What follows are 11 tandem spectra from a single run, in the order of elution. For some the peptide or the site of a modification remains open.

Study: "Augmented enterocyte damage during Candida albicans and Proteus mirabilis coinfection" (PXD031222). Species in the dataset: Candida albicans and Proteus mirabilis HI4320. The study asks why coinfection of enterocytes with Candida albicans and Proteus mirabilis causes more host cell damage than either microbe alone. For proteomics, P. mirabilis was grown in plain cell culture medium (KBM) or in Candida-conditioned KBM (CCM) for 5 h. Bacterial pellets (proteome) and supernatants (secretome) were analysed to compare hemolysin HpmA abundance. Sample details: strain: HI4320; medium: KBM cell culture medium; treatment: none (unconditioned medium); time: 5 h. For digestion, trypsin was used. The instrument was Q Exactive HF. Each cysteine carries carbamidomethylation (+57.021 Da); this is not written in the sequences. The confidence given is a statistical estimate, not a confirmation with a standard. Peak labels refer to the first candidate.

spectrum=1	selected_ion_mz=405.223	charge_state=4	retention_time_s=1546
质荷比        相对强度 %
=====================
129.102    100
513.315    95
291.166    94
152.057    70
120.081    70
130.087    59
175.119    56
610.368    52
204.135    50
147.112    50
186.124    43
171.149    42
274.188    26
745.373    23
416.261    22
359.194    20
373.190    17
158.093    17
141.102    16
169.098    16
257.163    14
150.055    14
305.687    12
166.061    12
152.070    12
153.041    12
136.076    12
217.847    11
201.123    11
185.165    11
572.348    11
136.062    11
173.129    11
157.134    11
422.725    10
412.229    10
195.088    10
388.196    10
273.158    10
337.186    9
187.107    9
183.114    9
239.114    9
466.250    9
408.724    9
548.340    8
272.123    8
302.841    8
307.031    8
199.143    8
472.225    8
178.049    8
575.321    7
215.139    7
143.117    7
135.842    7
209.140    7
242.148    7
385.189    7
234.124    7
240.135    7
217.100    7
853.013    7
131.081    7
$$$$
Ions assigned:
* 147.112 = y1 +K
* 204.135 = y2 +G
* 291.166 = y3 +S
* 186.124 = b2 +KG
* 745.373 = b7
* 373.190 = b7++
* 422.725 = b8++ +V
* 129.102 = y1-H2O
* 130.087 = y1-NH3
* 187.107 = y2-NH3
* 273.158 = y3-H2O
* 169.098 = b2-NH3
* 242.148 = int(VAA)
* 272.123 = int(AAE)
Top hit: KGVHEGHVAAEVISGK
Estimated confidence: high
Elemental formula: C70H116N22O22
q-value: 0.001

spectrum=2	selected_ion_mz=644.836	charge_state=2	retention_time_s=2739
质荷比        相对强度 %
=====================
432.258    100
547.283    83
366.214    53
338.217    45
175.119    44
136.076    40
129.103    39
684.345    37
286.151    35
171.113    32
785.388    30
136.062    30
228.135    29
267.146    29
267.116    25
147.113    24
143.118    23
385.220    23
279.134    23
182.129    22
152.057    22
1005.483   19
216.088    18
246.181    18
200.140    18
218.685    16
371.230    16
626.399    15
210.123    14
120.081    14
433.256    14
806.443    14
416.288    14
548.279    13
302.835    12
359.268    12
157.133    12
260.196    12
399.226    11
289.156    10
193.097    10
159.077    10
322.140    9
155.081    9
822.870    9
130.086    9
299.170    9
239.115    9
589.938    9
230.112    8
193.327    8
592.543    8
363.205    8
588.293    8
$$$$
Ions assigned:
* 175.119 = y1 +R
* 432.258 = y4 +GLS
* 547.283 = y5 +N[Deamidated]
* 684.345 = y6 +H
* 785.388 = y7 +T
* 1005.483 = y9 +GY
* 588.293 = y11++ +GL
* 171.113 = b2 +LG
* 143.118 = a2
* 228.135 = int(GLG)
* 322.140 = int(GYT)
* 136.076 = imm(Y)
Top hit: LGLGYTHN[Deamidated]GLSR
Estimated confidence: very high
Elemental formula: C56H89N17O18
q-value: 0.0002

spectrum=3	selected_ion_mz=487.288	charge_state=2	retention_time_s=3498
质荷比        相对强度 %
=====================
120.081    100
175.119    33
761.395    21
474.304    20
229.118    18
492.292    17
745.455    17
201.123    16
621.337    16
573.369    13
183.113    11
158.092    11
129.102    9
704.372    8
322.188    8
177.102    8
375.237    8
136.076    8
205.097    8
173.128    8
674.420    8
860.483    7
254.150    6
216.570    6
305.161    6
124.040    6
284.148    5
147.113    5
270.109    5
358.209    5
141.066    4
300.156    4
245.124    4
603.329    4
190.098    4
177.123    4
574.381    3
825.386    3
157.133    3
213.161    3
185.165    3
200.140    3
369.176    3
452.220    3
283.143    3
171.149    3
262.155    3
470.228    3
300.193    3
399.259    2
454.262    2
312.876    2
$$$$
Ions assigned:
* 175.119 = y1 +R
* 262.155 = y2 +S
* 375.237 = y3 +L
* 474.304 = y4 +V
* 573.369 = y5 +V
* 674.420 = y6 +T
* 745.455 = y7 +A
* 860.483 = y8 +D
* 229.118 = b2 +LD
* 300.156 = b3 +A
* 158.092 = y1-NH3
* 245.124 = y2-NH3
* 358.209 = y3-NH3
* 201.123 = a2
* 300.193 = int(TVV)
* 399.259 = int(VVLS)
Top hit: LDATVVLSR
Estimated confidence: very high
Elemental formula: C42H76N12O14
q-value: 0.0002

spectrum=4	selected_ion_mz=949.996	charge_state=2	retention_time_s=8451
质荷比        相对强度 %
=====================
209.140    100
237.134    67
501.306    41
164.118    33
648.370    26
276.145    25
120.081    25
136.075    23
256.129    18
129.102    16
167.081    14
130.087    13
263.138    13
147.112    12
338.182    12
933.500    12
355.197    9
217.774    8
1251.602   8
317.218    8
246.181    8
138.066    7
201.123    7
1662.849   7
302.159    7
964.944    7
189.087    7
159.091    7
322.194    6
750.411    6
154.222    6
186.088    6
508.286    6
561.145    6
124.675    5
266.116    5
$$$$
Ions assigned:
* 147.112 = y1 +K
* 246.181 = y2 +V
* 317.218 = y3 +A
* 501.306 = y5 +PS
* 648.370 = y6 +F
* 933.500 = y9 +GLD
* 1662.849 = y16
* 237.134 = b2 +HV
* 338.182 = b3 +T
* 508.286 = b5 +LG
* 750.411 = b7 +EL
* 129.102 = y1-H2O
* 130.087 = y1-NH3
* 209.140 = a2
* 201.123 = int(VT)
* 256.129 = int(PSA)
* 355.197 = int(PSAV)
* 120.081 = imm(F)
Top hit: HVTLGELTDGLDFPSAVK
Estimated confidence: very high
Elemental formula: C85H135N21O28
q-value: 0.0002

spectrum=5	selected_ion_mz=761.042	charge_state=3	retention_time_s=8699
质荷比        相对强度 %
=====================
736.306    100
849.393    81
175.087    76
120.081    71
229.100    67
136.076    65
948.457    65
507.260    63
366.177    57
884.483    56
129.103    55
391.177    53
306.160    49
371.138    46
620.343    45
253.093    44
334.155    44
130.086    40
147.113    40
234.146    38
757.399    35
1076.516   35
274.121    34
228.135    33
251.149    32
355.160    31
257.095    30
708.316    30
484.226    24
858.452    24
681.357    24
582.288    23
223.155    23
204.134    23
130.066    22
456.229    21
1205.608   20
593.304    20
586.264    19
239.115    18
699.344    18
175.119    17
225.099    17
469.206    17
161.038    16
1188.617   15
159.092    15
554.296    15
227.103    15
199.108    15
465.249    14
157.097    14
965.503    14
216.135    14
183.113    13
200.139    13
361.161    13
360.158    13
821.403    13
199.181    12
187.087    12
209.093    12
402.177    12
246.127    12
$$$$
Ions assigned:
* 147.113 = y1 +K
* 234.146 = y2 +S
* 507.260 = y4 +CL
* 620.343 = y5 +I
* 757.399 = y6 +H
* 858.452 = y7 +T
* 1205.608 = y10 +PSY
* 274.121 = b2 +CI
* 371.138 = b3 +N[Ammonia-loss]
* 484.226 = b4 +I
* 736.306 = b6 +DH
* 849.393 = b7 +L
* 948.457 = b8 +V
* 1076.516 = b9 +Q
* 129.103 = y1-H2O
* 130.086 = y1-NH3
* 216.135 = y2-H2O
* 246.127 = a2
* 456.229 = a4
* 708.316 = a6
* 821.403 = a7
* 366.177 = int(IDH)
* 402.177 = int(YTH)
* 465.249 = int(DHLV)
* 586.264 = int(PSYTH)
* 699.344 = int(PSYTHI)
* 136.076 = imm(Y)
Top hit: CIN[Ammonia-loss]IDHLVQPSYTHICLSK
Estimated confidence: moderate

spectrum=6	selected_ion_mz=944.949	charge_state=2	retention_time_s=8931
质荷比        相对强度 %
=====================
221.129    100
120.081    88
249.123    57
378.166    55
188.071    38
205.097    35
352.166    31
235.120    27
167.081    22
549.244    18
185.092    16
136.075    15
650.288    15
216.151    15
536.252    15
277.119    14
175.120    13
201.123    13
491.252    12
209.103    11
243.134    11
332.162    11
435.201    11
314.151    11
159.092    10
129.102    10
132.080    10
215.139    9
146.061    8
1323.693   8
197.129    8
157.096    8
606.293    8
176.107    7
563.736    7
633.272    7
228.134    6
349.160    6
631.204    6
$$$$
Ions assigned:
* 205.097 = y1 +W
* 352.166 = y2 +F
* 536.252 = y4 +PS
* 650.288 = y11++
* 249.123 = b2 +TF
* 378.166 = b3 +E
* 491.252 = b4 +L
* 221.129 = a2
* 157.096 = int(PS-CO)
* 167.081 = int(PS-H2O)
* 185.092 = int(PS)
* 209.103 = int(HA)
* 215.139 = int(EL-CO)
* 235.120 = int(PH)
* 243.134 = int(EL)
* 277.119 = int(FE)
* 314.151 = int(PSF-H2O)
* 332.162 = int(PSF)
* 349.160 = int(NPH)
* 435.201 = int(PHAE)
* 549.244 = int(PHAEN)
* 120.081 = imm(F)
* 159.092 = imm(W)
Top hit: TFELVNPHAENTPSFW
Estimated confidence: high
Elemental formula: C88H121N21O26
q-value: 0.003

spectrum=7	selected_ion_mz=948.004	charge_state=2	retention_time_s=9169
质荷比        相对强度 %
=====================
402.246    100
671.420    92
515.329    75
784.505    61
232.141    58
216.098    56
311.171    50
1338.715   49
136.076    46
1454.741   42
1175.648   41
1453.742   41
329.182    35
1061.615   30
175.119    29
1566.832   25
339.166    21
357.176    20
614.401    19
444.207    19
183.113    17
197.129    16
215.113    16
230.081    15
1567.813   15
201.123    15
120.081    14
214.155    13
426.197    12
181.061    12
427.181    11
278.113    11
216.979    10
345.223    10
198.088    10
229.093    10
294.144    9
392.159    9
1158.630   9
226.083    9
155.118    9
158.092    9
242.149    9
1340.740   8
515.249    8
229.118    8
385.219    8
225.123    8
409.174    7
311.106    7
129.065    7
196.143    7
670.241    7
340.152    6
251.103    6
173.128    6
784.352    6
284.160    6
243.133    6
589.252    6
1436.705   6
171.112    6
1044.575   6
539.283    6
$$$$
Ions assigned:
* 175.119 = y1 +R
* 232.141 = y2 +G
* 345.223 = y3 +I
* 402.246 = y4 +G
* 515.329 = y5 +I
* 614.401 = y6 +V
* 671.420 = y7 +G
* 784.505 = y8 +L
* 1061.615 = y10 +NY
* 1175.648 = y11 +N
* 1338.715 = y12 +Y
* 1453.742 = y13 +D
* 1566.832 = y14 +L
* 201.123 = b2 +IS
* 329.182 = b3 +Q
* 158.092 = y1-NH3
* 215.113 = y2-NH3
* 385.219 = y4-NH3
* 1044.575 = y10-NH3
* 1158.630 = y11-NH3
* 1436.705 = y13-NH3
* 183.113 = b2-H2O
* 311.171 = b3-H2O
* 539.283 = b5-H2O
* 173.128 = a2
* 171.112 = int(LG)
* 198.088 = int(SQ-H2O)
* 214.155 = int(QL-CO)
* 216.098 = int(SQ)
* 229.093 = int(NN)
* 229.118 = int(LD)
* 242.149 = int(QL)
* 278.113 = int(YN)
* 357.176 = int(QLD)
* 392.159 = int(YNN)
* 444.207 = int(SQLD)
* 136.076 = imm(Y)
* 1454.741 = y13 M+1
Top hit: ISQLDYNNYLGVIGIGR
Estimated confidence: very high
Elemental formula: C85H135N23O26
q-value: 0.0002

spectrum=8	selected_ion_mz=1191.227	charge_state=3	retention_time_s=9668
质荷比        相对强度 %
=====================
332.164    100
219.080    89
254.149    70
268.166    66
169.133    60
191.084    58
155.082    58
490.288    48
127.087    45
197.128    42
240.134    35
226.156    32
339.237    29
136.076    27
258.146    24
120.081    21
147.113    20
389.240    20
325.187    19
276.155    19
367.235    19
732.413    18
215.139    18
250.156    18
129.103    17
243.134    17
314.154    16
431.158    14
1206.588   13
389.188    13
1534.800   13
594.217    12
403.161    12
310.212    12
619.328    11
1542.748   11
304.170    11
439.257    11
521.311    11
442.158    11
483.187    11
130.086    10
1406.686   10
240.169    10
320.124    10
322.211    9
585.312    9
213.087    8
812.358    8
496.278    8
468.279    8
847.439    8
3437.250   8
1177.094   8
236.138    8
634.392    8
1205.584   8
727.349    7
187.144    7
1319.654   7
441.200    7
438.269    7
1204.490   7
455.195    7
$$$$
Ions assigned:
* 147.113 = y1 +K
* 276.155 = y2 +E
* 389.240 = y3 +L
* 490.288 = y4 +T
* 619.328 = y5 +E
* 732.413 = y6 +L
* 847.439 = y7 +D
* 1206.588 = y10 +TQ[Deamidated]E
* 1319.654 = y11 +L
* 1406.686 = y12 +S
* 219.080 = b2 +M[Oxidation]A
* 332.164 = b3 +I
* 389.188 = b4 +G
* 585.312 = b6 +PV
* 129.103 = y1-H2O
* 130.086 = y1-NH3
* 258.146 = y2-H2O
* 155.082 = b2-CH4SO
* 268.166 = b3-CH4SO
* 314.154 = b3-H2O
* 325.187 = b4-CH4SO
* 521.311 = b6-CH4SO
* 634.392 = b7-CH4SO
* 191.084 = a2
* 304.170 = a3
* 169.133 = int(PV-CO)
* 187.144 = int(LT-CO)
* 197.128 = int(PV)
* 215.139 = int(LT)
* 243.134 = int(IE)
* 254.149 = int(GPV)
* 310.212 = int(PVI)
* 367.235 = int(IGPV)
* 439.257 = int(PVIE)
* 442.158 = int(YYD)
* 120.081 = imm(F)
* 136.076 = imm(Y)
Top hit: M[Oxidation]AIGPVIENGFYYDVDLDHSLTQ[Deamidated]EDLETLEK
Estimated confidence: low
Other candidates: M[Oxidation]AIGPVIEN[Deamidated]GFYYDVDLDHSLTQEDLETLEK (very low)
Same sequence; the site is what is uncertain.

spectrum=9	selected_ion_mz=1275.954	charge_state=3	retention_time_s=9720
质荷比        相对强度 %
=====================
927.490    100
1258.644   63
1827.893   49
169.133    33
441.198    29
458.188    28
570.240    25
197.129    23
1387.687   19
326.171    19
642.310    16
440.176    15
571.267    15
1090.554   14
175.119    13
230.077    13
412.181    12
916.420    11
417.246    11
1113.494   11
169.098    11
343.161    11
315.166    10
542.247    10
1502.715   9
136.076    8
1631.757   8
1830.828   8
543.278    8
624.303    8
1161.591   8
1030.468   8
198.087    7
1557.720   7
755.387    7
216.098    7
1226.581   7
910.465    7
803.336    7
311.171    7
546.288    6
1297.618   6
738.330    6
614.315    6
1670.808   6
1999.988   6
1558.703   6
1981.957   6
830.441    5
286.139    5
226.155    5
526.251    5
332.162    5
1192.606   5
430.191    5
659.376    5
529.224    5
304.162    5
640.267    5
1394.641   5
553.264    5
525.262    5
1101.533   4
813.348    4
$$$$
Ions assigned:
* 175.119 = y1 +R
* 304.162 = y2 +E
* 417.246 = y3 +L
* 546.288 = y4 +E
* 659.376 = y5 +L
* 830.441 = y7 +GN
* 927.490 = y8 +P
* 1090.554 = y9 +Y
* 1161.591 = y10 +A
* 1258.644 = y11 +P
* 1387.687 = y12 +E
* 1502.715 = y13 +D
* 1631.757 = y14 +E
* 1827.893 = y16 +PV
* 230.077 = b3 +N[Deamidated]GG
* 343.161 = b4 +L
* 458.188 = b5 +D
* 571.267 = b6 +I
* 642.310 = b7 +A
* 755.387 = b8 +L
* 1192.606 = b13
* 1557.720 = b16 +SDY
* 1670.808 = b17 +I
* 910.465 = y8-NH3
* 440.176 = b5-H2O
* 553.264 = b6-H2O
* 624.303 = b7-H2O
* 1981.957 = b20-NH3
* 315.166 = a4
* 430.191 = a5
* 543.278 = a6
* 614.315 = a7
* 169.098 = int(PA)
* 169.133 = int(PV-CO)
* 197.129 = int(PV)
* 198.087 = int(NT-H2O)
* 216.098 = int(NT)
* 286.139 = int(GLD)
* 326.171 = int(PVE)
* 332.162 = int(PAY)
* 441.198 = int(PVED)
* 570.240 = int(PVEDE)
* 136.076 = imm(Y)
Top hit: N[Deamidated]GGLDIALGGSVHSDYINTIPVEDEPAYPGNLELER
Estimated confidence: very high
Elemental formula: C167H257N43O60
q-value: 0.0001

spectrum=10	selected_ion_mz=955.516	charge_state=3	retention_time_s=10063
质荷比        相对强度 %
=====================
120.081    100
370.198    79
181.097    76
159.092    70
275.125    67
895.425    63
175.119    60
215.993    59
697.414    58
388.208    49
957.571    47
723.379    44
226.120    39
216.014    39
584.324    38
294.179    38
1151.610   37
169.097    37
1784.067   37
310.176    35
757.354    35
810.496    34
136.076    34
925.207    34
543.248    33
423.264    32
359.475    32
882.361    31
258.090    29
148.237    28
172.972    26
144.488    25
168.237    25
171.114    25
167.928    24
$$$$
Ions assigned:
* 310.176 = y2 +YK
* 423.264 = y3 +L
* 1151.610 = y10
* 275.125 = b2 +HH
* 388.208 = b3 +L
* 584.324 = b5 +PV
* 697.414 = b6 +I
* 810.496 = b7 +L
* 957.571 = b8 +F
* 370.198 = b3-H2O
* 169.097 = int(AP)
* 258.090 = int(PC)
* 120.081 = imm(F)
* 136.076 = imm(Y)
Top hit: HHLPVILFPTIASTDAPCTALSVLYK
Estimated confidence: high
Elemental formula: C133H210N32O36S
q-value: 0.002

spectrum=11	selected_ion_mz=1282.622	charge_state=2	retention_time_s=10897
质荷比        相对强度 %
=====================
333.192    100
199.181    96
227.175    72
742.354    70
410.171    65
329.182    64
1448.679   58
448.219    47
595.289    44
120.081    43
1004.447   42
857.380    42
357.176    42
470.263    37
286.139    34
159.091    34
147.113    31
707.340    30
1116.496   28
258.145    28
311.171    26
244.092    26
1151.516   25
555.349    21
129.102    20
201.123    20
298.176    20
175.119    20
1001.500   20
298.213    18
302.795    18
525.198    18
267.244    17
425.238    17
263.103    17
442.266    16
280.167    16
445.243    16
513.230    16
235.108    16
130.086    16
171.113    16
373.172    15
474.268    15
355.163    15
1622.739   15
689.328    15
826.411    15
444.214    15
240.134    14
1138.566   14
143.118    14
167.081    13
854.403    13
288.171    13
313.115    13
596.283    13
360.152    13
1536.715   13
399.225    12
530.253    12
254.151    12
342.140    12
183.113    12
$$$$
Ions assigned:
* 147.113 = y1 +K
* 333.192 = y2 +W
* 448.219 = y3 +D
* 595.289 = y4 +F
* 742.354 = y5 +F
* 857.380 = y6 +D
* 1004.447 = y7 +F
* 1151.516 = y8 +F
* 1448.679 = y11 +PSL
* 1622.739 = y13 +SS
* 227.175 = b2 +LI
* 298.213 = b3 +A
* 470.263 = b5 +N[Deamidated]G
* 129.102 = y1-H2O
* 130.086 = y1-NH3
* 199.181 = a2
* 442.266 = a5
* 143.118 = int(GI-CO)
* 171.113 = int(GI)
* 183.113 = int(IS-H2O)
* 201.123 = int(IS)
* 235.108 = int(FD-CO)
* 240.134 = int(GIS-H2O)
* 244.092 = int(AN[Deamidated]G)
* 258.145 = int(GIS)
* 263.103 = int(FD)
* 280.167 = int(PSL-H2O)
* 286.139 = int(N[Deamidated]GI)
* 298.176 = int(PSL)
* 357.176 = int(IAN[Deamidated]G)
* 360.152 = int(SSAN)
* 373.172 = int(N[Deamidated]GIS)
* 410.171 = int(FFD)
* 445.243 = int(PSLF)
* 525.198 = int(DFFD)
* 707.340 = int(PSLFFD)
* 120.081 = imm(F)
* 159.091 = imm(W)
Top hit: LIAN[Deamidated]GISSANSSPSLFFDFFDWK
Estimated confidence: high
Elemental formula: C121H170N26O36